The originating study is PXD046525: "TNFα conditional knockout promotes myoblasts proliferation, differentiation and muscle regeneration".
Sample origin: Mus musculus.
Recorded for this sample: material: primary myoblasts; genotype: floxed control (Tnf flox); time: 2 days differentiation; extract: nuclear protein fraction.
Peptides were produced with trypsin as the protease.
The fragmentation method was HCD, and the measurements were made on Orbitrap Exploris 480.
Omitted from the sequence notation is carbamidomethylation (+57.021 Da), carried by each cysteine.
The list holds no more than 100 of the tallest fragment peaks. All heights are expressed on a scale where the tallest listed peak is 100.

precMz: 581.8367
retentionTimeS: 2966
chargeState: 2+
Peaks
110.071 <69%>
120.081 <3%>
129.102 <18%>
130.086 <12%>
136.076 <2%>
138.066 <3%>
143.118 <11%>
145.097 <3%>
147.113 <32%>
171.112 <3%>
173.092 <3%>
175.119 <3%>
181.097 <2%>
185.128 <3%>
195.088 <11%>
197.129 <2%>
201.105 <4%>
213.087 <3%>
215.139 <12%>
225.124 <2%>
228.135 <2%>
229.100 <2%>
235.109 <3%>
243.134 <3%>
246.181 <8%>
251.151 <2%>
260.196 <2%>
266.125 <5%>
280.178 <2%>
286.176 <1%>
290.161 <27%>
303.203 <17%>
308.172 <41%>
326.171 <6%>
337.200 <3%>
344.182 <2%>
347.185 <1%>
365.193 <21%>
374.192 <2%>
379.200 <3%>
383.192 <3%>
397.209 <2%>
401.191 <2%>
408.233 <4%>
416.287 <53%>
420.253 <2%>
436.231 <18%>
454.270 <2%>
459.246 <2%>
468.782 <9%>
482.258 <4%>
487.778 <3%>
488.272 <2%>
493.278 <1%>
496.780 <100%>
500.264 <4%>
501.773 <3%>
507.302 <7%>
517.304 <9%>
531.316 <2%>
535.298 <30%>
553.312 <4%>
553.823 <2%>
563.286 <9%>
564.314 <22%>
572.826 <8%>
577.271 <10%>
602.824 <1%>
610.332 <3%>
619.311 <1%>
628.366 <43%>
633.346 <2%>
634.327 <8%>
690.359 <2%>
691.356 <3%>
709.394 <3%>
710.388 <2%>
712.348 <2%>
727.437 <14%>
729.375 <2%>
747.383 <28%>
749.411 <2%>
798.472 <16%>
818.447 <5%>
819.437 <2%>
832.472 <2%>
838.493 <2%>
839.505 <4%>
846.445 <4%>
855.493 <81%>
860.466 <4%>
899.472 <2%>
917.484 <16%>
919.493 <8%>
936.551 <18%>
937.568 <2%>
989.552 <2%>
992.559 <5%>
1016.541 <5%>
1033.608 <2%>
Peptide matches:
#1 GLHGAVPDIGVK - 0.99
Modifications: none
Chemical formula: C52H87N15O15
Calculated mass: 1161.6506 Da
Cleavages seen: 10 of 11
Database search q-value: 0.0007
Species: Mus musculus
Peaks accounted for: 147.113 = y1 +K; 246.181 = y2 +V; 303.203 = y3 +G; 416.287 = y4 +I; 531.316 = y5 +D; 628.366 = y6 +P; 727.437 = y7 +V; 798.472 = y8 +A; 855.493 = y9 +G; 992.559 = y10 +H; 496.780 = y10^2+; 171.112 = b2 +GL; 308.172 = b3 +H; 365.193 = b4 +G; 436.231 = b5 +A; 535.298 = b6 +V; 747.383 = b8 +PD; 374.192 = b8^2+; 860.466 = b9 +I; 917.484 = b10 +G; 459.246 = b10^2+; 129.102 = y1-H2O; 130.086 = y1-NH3; 286.176 = y3-NH3; 487.778 = y10-H2O^2+; 488.272 = y10-NH3^2+; 290.161 = b3-H2O; 347.185 = b4-H2O; 899.472 = b10-H2O; 143.118 = a2; 280.178 = a3; 337.200 = a4; 408.233 = a5; 507.302 = a6; 832.472 = a9; 572.826 = precursor-H2O^2+; 195.088 = int(HG); 197.129 = int(VP); 213.087 = int(PD); 228.135 = int(GAV); 251.151 = int(LH); 266.125 = int(HGA); 326.171 = int(PDI); 383.192 = int(AVPD); 482.258 = int(PDIGV); 110.071 = immonium H